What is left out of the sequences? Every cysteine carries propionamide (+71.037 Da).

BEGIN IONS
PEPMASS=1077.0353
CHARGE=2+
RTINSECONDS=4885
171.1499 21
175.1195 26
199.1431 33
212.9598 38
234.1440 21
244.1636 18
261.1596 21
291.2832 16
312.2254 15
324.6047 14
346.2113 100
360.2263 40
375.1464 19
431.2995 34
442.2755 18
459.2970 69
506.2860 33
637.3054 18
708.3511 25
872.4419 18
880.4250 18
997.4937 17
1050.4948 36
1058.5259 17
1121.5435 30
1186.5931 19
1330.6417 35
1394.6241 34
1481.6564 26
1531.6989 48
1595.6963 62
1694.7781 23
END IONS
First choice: VVFLVNSGSEANDLAMLM[+15.9949]AR, low; or VVFLVNSGSEANDLAM[+15.9949]LMAR, low
Protein: Alanine--glyoxylate aminotransferase 2, mitochondrial (AGXT2, Q17QF0)
Position in protein: 163-182
Organism: Bos taurus
Measured neutral mass: 2152.056 Da
Peak annotations under the best match: [(171.15, "a2"), (175.12, "y1"), (199.14, "b2"), (261.16, "FL internal"), (346.21, "b3"), (360.23, "VFL internal"), (431.30, "a4"), (442.28, "y4-CH4SO"), (459.30, "b4"), (637.31, "y5"), (708.35, "y6"), (1050.49, "y9"), (1121.54, "y10"), (1330.64, "y13-CH4SO"), (1394.62, "y13"), (1481.66, "y14"), (1595.70, "y15"), (1694.78, "y16")]

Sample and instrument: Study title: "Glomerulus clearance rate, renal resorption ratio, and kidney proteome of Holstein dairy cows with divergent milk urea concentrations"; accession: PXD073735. Source species: Bos taurus. Sample details: strain: German Holstein; material: kidney cortex and medulla; medium: total mixed ration, 15% crude protein. Proteins were subjected to digestion with trypsin. The instrument in this experiment was Q Exactive HF.